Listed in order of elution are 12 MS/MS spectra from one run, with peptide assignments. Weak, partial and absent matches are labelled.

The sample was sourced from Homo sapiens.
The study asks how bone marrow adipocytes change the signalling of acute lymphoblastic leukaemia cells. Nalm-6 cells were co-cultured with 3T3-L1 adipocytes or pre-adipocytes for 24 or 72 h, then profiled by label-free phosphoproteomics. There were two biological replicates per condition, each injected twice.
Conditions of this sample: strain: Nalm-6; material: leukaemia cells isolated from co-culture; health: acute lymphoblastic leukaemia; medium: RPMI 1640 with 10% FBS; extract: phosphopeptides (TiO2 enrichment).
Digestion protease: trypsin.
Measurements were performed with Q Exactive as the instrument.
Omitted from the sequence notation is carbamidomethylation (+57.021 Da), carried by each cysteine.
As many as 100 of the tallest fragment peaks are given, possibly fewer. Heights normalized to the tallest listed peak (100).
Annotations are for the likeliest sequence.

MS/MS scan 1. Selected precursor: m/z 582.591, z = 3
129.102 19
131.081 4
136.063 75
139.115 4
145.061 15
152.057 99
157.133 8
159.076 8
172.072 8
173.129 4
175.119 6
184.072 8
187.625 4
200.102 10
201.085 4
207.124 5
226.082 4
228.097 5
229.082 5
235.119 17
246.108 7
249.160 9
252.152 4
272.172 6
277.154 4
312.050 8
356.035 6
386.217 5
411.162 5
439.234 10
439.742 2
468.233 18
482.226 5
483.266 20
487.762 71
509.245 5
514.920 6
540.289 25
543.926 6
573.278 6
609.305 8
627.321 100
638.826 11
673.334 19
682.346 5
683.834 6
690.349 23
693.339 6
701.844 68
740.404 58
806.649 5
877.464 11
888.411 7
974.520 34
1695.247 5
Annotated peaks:
mz,ion
627.321,y7
487.762,y10 2+
701.844,y16-H3PO4 2+
740.404,y8
974.520,y10
540.289,y6
483.266,y5
673.334,y15-H3PO4 2+
235.119,PH internal
145.061,b2
877.464,y9
638.826,y14 2+
439.234,y9 2+
609.305,y7-H2O
159.076,GT internal
246.108,b3
175.119,y1
228.097,b3-H2O
386.217,y4
207.124,PH-CO internal
131.081,GT-CO internal
Leading candidate: SGTGS[Phospho]GGSTPHISGPGPGR
Confidence in the match: probable, 95%

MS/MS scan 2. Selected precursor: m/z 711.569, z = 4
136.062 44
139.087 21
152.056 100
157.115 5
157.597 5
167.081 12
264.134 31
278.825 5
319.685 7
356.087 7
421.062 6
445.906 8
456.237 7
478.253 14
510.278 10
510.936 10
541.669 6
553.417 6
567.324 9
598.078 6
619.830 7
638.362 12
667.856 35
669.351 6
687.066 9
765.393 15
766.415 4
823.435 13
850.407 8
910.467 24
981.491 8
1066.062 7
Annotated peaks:
mz,ion
264.134,b3-H3PO4
910.467,y9
823.435,y8
167.081,b2-H3PO4
638.362,y5
567.324,y4
319.685,y5 2+
766.415,y7
Leading candidate: S[Phospho]PPSTGSTYGSSQKEESAASGGAAYTKR via the M+1 peak
Confidence in the match: likely, 80%

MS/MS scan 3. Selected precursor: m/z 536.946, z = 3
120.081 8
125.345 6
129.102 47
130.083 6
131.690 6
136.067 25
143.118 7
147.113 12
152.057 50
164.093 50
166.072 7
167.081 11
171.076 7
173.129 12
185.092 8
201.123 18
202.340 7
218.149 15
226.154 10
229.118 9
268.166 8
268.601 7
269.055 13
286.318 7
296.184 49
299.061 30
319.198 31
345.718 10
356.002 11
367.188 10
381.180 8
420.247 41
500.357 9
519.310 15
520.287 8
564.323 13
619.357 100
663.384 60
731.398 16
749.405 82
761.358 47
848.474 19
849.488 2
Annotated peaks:
mz,ion
749.405,y7
663.384,b7-H3PO4
761.358,b7
129.102,y1-H2O
420.247,y4
319.198,y3
848.474,y8
201.123,y2-NH3
731.398,y7-H2O
519.310,y5
218.149,y2
269.055,b2
564.323,b6-H3PO4
147.113,y1
226.154,PK internal
229.118,VE internal
268.166,PAV internal
381.180,b7 2+
171.076,b2-H3PO4
Leading candidate: TS[Phospho]PKPAVVETVTTAK
Confidence in the match: probable, 90%
Alternatives: T[Phospho]SPKPAVVETVTTAK [unlikely, 10%]

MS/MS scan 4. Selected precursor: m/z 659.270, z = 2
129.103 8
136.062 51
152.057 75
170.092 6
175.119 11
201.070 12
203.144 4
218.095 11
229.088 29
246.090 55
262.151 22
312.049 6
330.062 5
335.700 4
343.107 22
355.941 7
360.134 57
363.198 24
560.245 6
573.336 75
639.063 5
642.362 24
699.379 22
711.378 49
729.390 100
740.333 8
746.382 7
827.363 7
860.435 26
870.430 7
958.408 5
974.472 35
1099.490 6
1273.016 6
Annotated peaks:
mz,ion
729.390,y7-H3PO4
573.336,y5
360.134,b3
246.090,b2
974.472,y9-H3PO4
860.435,y8-H3PO4
642.362,y6-H3PO4
363.198,y3
262.151,y2
343.107,b3-NH3
175.119,y1
218.095,a2
740.333,y6
827.363,y7
958.408,y8
Leading candidate: MNNMSS[Phospho]PLTSR
Confidence in the match: confident, 99%

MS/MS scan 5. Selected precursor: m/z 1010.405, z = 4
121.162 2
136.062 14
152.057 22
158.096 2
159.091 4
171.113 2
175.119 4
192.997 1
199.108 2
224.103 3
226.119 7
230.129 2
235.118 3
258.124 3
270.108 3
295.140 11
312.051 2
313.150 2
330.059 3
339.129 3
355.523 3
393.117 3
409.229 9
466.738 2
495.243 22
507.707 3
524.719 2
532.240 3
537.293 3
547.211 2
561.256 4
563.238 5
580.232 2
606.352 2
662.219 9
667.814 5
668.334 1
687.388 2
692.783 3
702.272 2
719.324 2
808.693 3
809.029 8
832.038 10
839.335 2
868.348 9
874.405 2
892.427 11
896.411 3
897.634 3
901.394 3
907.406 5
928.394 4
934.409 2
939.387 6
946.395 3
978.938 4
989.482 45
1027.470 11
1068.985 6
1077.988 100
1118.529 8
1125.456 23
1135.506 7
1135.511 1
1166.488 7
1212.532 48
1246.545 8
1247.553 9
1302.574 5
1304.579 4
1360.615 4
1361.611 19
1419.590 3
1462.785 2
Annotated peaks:
mz,ion
1077.988,y19 2+
1212.532,y22 2+
989.482,y8
1125.456,b10-H3PO4
495.243,y8 2+
1361.611,y12
892.427,y7
409.229,y3
1247.553,y10
662.219,PQS[Phospho]PGD internal
1118.529,y9
809.029,y22 3+ isotope
1135.506,y20 2+
226.119,QP internal
1068.985,y19-H2O 2+
939.387,y25 3+
563.238,b10-H3PO4 2+
175.119,y1
1304.579,y11
978.938,y17 2+
159.091,imm. W
561.256,b5-H3PO4
537.293,y4
235.118,PH internal
393.117,S[Phospho]QP internal
258.124,b2
808.693,y22 3+
270.108,PGD internal
839.335,b7-H2O
874.405,y7-H2O
230.129,a2
171.113,PT-CO internal
199.108,PT internal
Leading candidate: WAPHS[Phospho]PTAS[Phospho]QPQS[Phospho]PGDPTSLEEHGGEEPPEEQPHR
Confidence in the match: possible, 50%
Alternatives: WAPHS[Phospho]PT[Phospho]ASQPQS[Phospho]PGDPTSLEEHGGEEPPEEQPHR [unlikely, 35%]

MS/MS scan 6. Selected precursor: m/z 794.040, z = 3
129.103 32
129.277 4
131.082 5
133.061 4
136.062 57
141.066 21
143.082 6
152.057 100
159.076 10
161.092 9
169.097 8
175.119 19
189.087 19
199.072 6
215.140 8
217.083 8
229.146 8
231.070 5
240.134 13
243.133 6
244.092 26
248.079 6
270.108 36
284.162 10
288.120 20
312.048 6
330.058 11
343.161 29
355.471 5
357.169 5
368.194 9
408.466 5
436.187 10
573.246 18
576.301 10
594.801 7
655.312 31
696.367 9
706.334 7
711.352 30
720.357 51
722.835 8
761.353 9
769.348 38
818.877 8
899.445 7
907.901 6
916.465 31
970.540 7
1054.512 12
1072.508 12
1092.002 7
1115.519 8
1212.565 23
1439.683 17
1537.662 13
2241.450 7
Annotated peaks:
mz,ion
720.357,y13-H3PO4 2+
769.348,y13 2+
270.108,b3-H2O
916.465,y7
343.161,DQV internal
141.066,b2-H2O
288.120,b3
175.119,y1
1439.683,y13-H3PO4
1537.662,y13
240.134,PAA internal
1072.508,y9-H3PO4
159.076,b2
368.194,PAAQ internal
818.877,y14 2+
899.445,y7-NH3
706.334,y5
131.082,a2
Leading candidate: ASEIDQVVPAAQSS[Phospho]PINCEKR via the M+1 peak
Confidence in the match: likely, 75%
Alternatives: ASEIDQVVPAAQS[Phospho]SPINCEKR via the M+1 peak [unlikely, 15%]

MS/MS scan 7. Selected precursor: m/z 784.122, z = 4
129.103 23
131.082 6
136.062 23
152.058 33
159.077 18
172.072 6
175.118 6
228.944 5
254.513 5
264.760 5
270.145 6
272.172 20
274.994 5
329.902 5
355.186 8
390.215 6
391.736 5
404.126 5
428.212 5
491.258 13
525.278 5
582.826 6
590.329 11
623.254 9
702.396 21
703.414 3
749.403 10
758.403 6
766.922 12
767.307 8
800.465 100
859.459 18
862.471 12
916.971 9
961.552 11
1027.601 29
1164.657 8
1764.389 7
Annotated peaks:
mz,ion
800.465,y7
1027.601,y9
702.396,y13-H3PO4 2+
159.077,b2
859.459,y16-H3PO4 2+
491.258,y4
766.922,y14-H3PO4 2+
590.329,y5
916.971,y17-H3PO4 2+
1164.657,y10
131.082,a2
582.826,y10 2+
175.118,y1
390.215,y3
428.212,b5-H2O
391.736,y7-H2O 2+
703.414,y6
Leading candidate: TGSSLLKEEEEDGQEGS[Phospho]IHNLPLVTSQR
Confidence in the match: probable, 90%

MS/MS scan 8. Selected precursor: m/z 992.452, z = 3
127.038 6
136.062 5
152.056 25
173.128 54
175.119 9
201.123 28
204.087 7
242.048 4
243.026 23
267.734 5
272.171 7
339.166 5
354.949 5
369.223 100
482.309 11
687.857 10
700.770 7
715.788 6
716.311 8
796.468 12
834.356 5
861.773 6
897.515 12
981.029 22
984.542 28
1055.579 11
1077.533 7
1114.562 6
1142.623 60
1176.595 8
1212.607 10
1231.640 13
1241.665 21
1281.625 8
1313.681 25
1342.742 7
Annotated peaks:
mz,ion
369.223,y3
1142.623,y11
173.128,a2
984.542,y9
201.123,b2
981.029,y20-H3PO4 2+
1241.665,y12
796.468,y7
897.515,y8
482.309,y4
1055.579,y10
1212.607,y24-NH3 2+
175.119,y1
272.171,y2
1342.742,y13
Leading candidate: TVS[Phospho]S[Phospho]PPTSPRPGS[Phospho]AATVSASTSNIIPPR
Confidence in the match: possible, 45%
Alternatives: TVSS[Phospho]PPT[Phospho]SPRPGS[Phospho]AATVSASTSNIIPPR [unlikely, 15%]; TVS[Phospho]S[Phospho]PPTS[Phospho]PRPGSAATVSASTSNIIPPR [unlikely, 10%]

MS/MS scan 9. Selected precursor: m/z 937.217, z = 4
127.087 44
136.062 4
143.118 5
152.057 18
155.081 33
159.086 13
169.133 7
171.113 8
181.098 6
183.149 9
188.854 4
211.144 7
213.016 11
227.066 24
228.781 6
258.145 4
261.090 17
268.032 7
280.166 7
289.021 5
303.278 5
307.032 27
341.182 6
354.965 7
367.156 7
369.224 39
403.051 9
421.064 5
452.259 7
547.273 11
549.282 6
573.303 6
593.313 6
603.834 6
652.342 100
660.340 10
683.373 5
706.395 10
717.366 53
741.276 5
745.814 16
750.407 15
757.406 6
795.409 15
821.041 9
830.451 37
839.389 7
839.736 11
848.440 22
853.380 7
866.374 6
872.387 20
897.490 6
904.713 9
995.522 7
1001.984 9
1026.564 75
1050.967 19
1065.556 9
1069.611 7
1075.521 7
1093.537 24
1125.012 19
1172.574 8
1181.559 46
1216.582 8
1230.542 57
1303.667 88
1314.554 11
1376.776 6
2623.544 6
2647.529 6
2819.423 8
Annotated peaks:
mz,ion
652.342,y12 2+
1303.667,y12
369.224,y3
1093.537,y10
750.407,y14 2+
547.273,y10 2+
706.395,y6
171.113,b2
1075.521,y10-H2O
593.313,y5
143.118,a2
258.145,b3
Leading candidate: VASPLS[Phospho]PTSLTHTSRPPAALT[Phospho]PVPLSQGDLSHPPR via the M+1 peak
Confidence in the match: unlikely, 35%
Alternatives: VASPLSPTS[Phospho]LTHTSRPPAALT[Phospho]PVPLSQGDLSHPPR via the M+1 peak [unlikely, 10%]; VASPLSPTSLTHTS[Phospho]RPPAALT[Phospho]PVPLSQGDLSHPPR via the M+1 peak [unlikely, 5%]

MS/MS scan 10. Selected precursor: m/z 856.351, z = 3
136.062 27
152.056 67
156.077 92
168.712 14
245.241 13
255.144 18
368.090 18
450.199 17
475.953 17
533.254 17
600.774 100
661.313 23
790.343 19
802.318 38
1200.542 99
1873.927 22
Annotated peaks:
mz,ion
600.774,y12 2+
1200.542,y12
156.077,y1
661.313,y6
790.343,y7
255.144,y2
368.090,b3
533.254,y4
Leading candidate: AES[Phospho]PTPGMAQGMEPGAGQEGAMFVH
Confidence in the match: likely, 70%
Alternatives: AESPT[Phospho]PGMAQGMEPGAGQEGAMFVH [unlikely, 15%]

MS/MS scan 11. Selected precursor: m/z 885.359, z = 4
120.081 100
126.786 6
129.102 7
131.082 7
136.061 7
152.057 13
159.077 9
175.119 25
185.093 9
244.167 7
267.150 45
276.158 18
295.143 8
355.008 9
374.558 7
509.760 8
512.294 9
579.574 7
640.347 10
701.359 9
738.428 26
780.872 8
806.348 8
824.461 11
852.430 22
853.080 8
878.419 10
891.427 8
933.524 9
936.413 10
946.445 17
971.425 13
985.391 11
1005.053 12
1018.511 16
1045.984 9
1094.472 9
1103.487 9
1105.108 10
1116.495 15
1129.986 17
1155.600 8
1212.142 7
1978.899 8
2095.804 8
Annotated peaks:
mz,ion
120.081,imm. F
267.150,a2
175.119,y1
852.430,y7
1018.511,y9-H3PO4
971.425,b8
985.391,y16-H3PO4 2+
640.347,y5
512.294,y4
159.077,AS internal
509.760,y9-H3PO4 2+
806.348,b7-H2O
295.143,b2
131.082,AS-CO internal
Leading candidate: FFQGSQEFLASASAS[Phospho]AERSCT[Phospho]PS[Phospho]PDQISHR
Confidence in the match: unlikely, 25%
Alternatives: FFQGSQEFLASASASAERS[Phospho]CT[Phospho]PS[Phospho]PDQISHR [unlikely, 20%]; FFQGSQEFLASASAS[Phospho]AERS[Phospho]CTPS[Phospho]PDQISHR [unlikely, 15%]; FFQGSQEFLAS[Phospho]ASASAERSCT[Phospho]PS[Phospho]PDQISHR [unlikely, 5%]

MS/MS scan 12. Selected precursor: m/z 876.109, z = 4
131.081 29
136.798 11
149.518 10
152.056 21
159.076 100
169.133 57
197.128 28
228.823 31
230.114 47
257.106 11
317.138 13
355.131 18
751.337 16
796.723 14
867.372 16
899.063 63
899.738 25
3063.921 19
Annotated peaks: nothing assigned
Leading candidate: unidentified